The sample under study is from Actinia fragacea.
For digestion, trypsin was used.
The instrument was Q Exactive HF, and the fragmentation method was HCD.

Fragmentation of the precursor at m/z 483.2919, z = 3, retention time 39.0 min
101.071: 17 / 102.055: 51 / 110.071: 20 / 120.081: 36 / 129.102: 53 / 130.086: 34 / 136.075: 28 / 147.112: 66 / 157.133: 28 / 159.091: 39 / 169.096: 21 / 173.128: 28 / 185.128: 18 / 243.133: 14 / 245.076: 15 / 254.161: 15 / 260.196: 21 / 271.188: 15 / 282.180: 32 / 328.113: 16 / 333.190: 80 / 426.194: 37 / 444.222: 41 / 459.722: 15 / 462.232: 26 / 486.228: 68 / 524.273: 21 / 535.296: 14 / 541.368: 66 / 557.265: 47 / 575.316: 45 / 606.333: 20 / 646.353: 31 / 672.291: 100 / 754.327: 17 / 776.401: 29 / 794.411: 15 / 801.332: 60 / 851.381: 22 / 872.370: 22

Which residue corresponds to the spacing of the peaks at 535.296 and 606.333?
gap=71.037; residue=alanine (A); residue mass=71.037

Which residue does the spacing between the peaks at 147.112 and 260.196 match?
Gap: 113.084 | Match: leucine or isoleucine (L/I) | Residue mass: 113.084

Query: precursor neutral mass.
1446.854 Da, i.e. (m/z − 1.00728) × 3.

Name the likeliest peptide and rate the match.
PRPPSATSIPAILK, confident

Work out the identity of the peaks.
129.10 -> y1-H2O | 130.09 -> y1-NH3 | 147.11 -> y1 | 254.16 -> b2 | 260.20 -> y2 | 271.19 -> y5^2+ | 282.18 -> internal IPA | 535.30 -> b5 | 541.37 -> y5 | 606.33 -> b6 | 776.40 -> b8-H2O | 794.41 -> b8

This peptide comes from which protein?
Pre-mRNA-processing factor 19 (LOC116308026, A0A6P8JCD1, Actinia tenebrosa), residues 168 to 181.

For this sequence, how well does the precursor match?
The expected m/z is 483.2926, making the error -1.4 ppm.

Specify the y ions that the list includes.
y1, y2 and y5.

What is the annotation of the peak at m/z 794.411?
The peak at m/z 794.411 is assigned to b8, which represents the first 8 residues (PRPPSATS), charge 1+.